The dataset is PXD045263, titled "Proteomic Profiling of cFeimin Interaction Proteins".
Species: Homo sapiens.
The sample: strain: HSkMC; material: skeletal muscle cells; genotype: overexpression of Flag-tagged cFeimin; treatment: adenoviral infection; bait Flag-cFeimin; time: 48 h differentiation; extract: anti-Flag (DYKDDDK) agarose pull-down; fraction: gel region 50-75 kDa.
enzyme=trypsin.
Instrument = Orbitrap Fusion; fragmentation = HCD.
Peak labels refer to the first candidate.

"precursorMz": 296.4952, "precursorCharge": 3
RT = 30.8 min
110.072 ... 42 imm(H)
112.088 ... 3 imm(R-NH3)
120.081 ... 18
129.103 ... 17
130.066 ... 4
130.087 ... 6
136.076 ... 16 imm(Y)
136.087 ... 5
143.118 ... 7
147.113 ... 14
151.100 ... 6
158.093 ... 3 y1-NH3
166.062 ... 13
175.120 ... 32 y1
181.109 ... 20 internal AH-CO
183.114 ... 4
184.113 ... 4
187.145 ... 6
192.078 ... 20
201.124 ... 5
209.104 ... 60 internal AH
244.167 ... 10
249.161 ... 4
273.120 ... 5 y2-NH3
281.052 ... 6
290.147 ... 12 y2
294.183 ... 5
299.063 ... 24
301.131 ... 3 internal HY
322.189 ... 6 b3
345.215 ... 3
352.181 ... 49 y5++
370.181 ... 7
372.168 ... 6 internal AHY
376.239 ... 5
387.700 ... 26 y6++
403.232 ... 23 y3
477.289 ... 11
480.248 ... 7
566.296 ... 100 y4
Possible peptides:
- LAHYIDR (99%)
Mods: none
Calculated monoisotopic mass: 886.4661 Da
Mass error: -2.6 ppm
Intensity explained: 66%
Bond coverage: 6 of 6
Residues the ladder does not order: none